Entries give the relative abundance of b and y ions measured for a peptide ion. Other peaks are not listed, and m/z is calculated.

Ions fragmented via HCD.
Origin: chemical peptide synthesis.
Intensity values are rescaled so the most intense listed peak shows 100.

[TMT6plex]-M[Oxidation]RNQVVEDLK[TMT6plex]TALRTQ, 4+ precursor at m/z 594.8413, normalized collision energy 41
147.076 19 y1
248.124 19 y2
324.178 3 b3++
404.225 7 y3
437.742 3 b5++
517.309 23 y4
523.830 11 y7++
563.324 13 b10+++
580.372 100 y8++
588.346 14 y5
597.006 3 b11+++
609.311 9 b8++
620.685 6 b12+++
637.885 24 y9++
667.387 21 y15+++
689.394 33 y6
702.406 44 y10++
751.941 51 y11++
801.475 11 y12++
922.526 6 y14++
1000.576 9 y15++

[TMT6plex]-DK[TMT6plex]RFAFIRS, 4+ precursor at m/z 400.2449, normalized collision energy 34
106.050 4 y1
262.151 8 y2
286.857 30 b3+++
335.880 4 b4+++
345.197 94 b1
351.731 27 b2++
359.559 10 b5+++
375.235 29 y3
408.582 23 b6+++
418.594 100 y8+++
446.276 20 b7+++
522.303 45 y4
538.834 2 b5++
593.341 27 y5
612.369 8 b6++
668.911 2 b7++
740.409 15 y6

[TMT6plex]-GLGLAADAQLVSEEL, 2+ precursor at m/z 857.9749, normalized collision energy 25
132.102 7 y1
261.145 30 y2
390.187 7 y3
400.276 5 b2
457.297 2 b3
477.219 35 y4
576.288 12 y5
641.418 26 b5
689.372 7 y6
712.456 30 b6
827.482 37 b7
898.520 30 b8
1026.578 86 b9
1139.662 67 b10
1238.731 100 b11
1325.763 16 b12
1454.805 12 b13

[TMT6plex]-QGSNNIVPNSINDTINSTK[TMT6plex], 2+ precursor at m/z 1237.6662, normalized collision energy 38
358.229 32 b1
376.276 31 y1
415.250 10 b2
477.323 19 y2
502.282 10 b3
564.355 26 y3
616.325 21 b4
678.398 39 y4
730.368 100 b5
766.910 2 y12++
791.482 10 y5
843.452 97 b6
892.530 27 y6
942.521 79 b7
1007.557 8 y7
1121.600 12 y8
1153.616 2 b9
1234.684 2 y9
1240.648 2 b10
1321.716 2 y10
1353.732 2 b11
1435.759 2 y11
1532.812 18 y12
1582.802 2 b13
1631.880 2 y13

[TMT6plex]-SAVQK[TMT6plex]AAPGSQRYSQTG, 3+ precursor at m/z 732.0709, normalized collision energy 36
317.202 12 b1
388.239 12 b2
486.816 29 b5++
487.308 24 b3
522.334 59 b6++
557.853 100 b7++
615.366 6 b4
742.435 6 b11++
854.452 6 y14++
939.505 6 y16++
1080.507 47 y10
1151.544 12 y11
1222.581 12 y12

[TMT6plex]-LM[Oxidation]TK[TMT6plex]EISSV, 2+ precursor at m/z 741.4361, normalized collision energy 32
205.118 5 y2
292.150 3 y3
343.254 60 b1
474.801 14 b4++
490.290 10 b2
539.323 80 b5++
591.337 4 b3
595.865 100 b6++
639.381 78 b7++
682.897 64 b8++
891.535 21 y6
992.583 14 y7
1077.638 2 b5
1139.618 13 y8
1190.722 2 b6

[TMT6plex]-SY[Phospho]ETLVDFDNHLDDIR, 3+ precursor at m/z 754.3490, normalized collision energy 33
175.119 10 y1
288.203 100 y2
317.202 1 b1
384.704 7 y6++
403.230 7 y3
441.725 8 y7++
499.239 4 y8++
518.257 9 y4
560.232 3 b2
572.773 11 y9++
630.286 6 y10++
631.341 15 y5
679.820 4 y11++
689.274 6 b3
736.362 2 y12++
768.400 6 y6
790.322 19 b4
815.853 6 b11++
872.395 3 b12++
882.443 7 y7
903.406 16 b5
929.909 5 b13++
987.422 32 b14++
997.470 6 y8
1002.475 10 b6
1117.502 15 b7
1144.538 4 y9
1259.565 10 y10
1264.570 2 b8
1358.634 3 y11
1379.597 4 b9
1493.640 4 b10

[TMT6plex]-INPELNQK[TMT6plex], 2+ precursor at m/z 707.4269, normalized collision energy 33
343.254 81 b1
376.276 61 y1
457.297 100 b2
479.282 16 y6++
504.334 13 y2
618.377 42 y3
683.393 23 b4
731.461 29 y4
796.477 16 b5
910.520 12 b6
957.557 96 y6
1071.600 74 y7

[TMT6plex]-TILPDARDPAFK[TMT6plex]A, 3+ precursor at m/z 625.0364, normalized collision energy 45
331.218 87 b1
381.739 5 y5++
444.302 100 b2
447.313 35 y2
498.806 5 b7++
517.303 15 y7++
552.822 68 y8++
556.319 8 b8++
557.386 83 b3
594.381 36 y3
654.439 2 b4
658.862 3 y10++
665.418 17 y4
715.404 2 y11++
762.471 63 y5
769.466 47 b5
840.503 5 b6
877.498 9 y6
1104.636 4 y8
1316.716 3 y10

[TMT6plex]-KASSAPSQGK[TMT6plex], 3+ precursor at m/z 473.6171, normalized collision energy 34
215.155 2 b2++
217.152 2 y2++
258.671 1 b3++
281.182 4 y3++
324.698 3 y4++
337.705 1 b5++
358.265 3 b1
373.224 32 y5++
376.276 26 y1
408.742 1 y6++
429.302 17 b2
429.748 1 b7++
433.297 100 y2
516.334 13 b3
531.293 7 y9++
561.356 47 y3
603.366 42 b4
648.388 73 y4
674.403 67 b5
745.441 38 y5
858.488 2 b7